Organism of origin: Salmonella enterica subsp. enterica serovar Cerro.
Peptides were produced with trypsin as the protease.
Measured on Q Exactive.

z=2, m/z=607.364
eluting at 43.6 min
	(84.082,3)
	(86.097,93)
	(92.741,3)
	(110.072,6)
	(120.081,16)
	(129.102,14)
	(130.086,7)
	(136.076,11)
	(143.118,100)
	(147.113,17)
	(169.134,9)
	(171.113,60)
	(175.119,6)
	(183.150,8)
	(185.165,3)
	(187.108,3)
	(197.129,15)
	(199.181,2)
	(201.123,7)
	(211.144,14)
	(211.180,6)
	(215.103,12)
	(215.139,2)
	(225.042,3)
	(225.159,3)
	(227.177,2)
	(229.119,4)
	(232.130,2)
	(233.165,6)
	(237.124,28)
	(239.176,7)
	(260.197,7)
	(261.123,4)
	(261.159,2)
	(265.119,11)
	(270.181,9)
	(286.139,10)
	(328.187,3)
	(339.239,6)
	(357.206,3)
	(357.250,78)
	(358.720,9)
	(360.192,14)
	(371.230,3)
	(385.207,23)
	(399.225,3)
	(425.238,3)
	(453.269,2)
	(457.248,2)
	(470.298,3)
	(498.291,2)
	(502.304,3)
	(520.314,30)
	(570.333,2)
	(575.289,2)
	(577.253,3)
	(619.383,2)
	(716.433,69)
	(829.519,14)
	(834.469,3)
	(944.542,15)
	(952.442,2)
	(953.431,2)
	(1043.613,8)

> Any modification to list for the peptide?
Modifications to report: none.

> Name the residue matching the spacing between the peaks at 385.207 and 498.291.
gap=113.084; residue=leucine or isoleucine (L/I); residue mass=113.084

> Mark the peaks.
y1 +K 147.113; y2 +L 260.197; y3 +P 357.250; y4 +Y 520.314; y5 +V 619.383; y6 +P 716.433; y6++ 358.720; y7 +I 829.519; y8 +D 944.542; y9 +V 1043.613; b2 +GI 171.113; b3 +V 270.181; b4 +D 385.207; b5 +I 498.291; y1-H2O 129.102; y1-NH3 130.086; y3-H2O 339.239; y4-H2O 502.304; y10-NH3++ 570.333; a2 143.118; a5 470.298; int(PV-CO) 169.134; int(IP-CO) 183.150; int(VD-CO) 187.108; int(PV) 197.129; int(DI-CO) 201.123; int(IP) 211.144; int(VD) 215.103; int(DI) 229.119; int(YP) 261.123; int(IVD) 328.187; int(PVY) 360.192; int(VDIP) 425.238; int(PVYP) 457.248; K-NH3 immonium 84.082; L/I immonium 86.097; Y immonium 136.076

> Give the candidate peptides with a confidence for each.
GIVDIPVYPLK
Certainty: 99%